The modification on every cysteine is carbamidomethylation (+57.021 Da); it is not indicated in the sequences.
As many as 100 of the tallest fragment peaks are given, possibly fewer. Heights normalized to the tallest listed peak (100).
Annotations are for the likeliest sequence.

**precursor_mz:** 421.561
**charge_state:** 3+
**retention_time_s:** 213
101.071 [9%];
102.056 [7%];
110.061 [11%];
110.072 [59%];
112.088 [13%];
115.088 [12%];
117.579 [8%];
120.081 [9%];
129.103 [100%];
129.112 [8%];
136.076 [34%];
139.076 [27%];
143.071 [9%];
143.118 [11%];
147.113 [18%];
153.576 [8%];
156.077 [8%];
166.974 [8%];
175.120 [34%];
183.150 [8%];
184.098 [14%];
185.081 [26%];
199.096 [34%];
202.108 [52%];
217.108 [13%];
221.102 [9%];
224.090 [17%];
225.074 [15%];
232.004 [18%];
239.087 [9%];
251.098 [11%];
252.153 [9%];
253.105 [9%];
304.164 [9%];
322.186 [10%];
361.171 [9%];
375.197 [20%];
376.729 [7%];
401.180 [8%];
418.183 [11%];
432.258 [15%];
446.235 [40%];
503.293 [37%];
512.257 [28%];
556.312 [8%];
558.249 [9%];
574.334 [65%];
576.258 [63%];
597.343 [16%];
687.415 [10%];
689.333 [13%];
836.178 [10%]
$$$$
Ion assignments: y1-H2O (129.103), y5 (574.334), b6 (576.258), y4 (503.293), b6-CH4SO (512.257), y1 (147.113), y3 (432.258), immonium R-NH3 (112.088), b7 (689.333), b4 (418.183), y6 (687.415), b3 (361.171), y4^2 (252.153), b6-H2O (558.249), y5-H2O (556.312), a1 (129.112), immonium E (102.056)
Possible sequences: {"RGM(+15.99)GTGLAAERK": "99%"}
PTMs: oxidation on M3
Calculated mass: 1261.6561 Da
Matched intensity: 41%
Bonds covered: 7 of 11

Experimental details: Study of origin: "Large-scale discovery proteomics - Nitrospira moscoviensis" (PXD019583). Species sampled: Nitrospira moscoviensis. The sample: strain: M-1; genome: NZ_CP011801.1; material: cells; medium: NOB mineral salts medium with nitrite; setting: membrane bioreactor, steady state; extract: membrane protein fraction (DDM solubilised). Protein cleavage by trypsin. These spectra were measured on Q Exactive.